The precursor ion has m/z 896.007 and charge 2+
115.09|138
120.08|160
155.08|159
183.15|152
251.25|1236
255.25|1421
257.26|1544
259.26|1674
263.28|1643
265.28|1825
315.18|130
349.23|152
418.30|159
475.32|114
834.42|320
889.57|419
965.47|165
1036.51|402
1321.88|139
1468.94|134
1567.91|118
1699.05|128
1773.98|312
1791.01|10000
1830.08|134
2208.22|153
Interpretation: [TMTpro]-LGPLFSLLNENNR (confidence 60%)
Fragment ions: 120.08 immonium F, 418.30 b1, 475.32 b2, 1791.01 precursor

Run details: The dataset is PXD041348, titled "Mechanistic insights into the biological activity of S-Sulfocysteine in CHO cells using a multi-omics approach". Sample origin: Cricetulus griseus. Experimental condition: run type: fraction series; strain: CHO-K1 GS; material: cells; extract: tryptic peptides, high pH reversed-phase fraction; fraction: fraction 4. The proteins underwent trypsin digestion. The mass spectrometer used for acquisition was timsTOF Pro.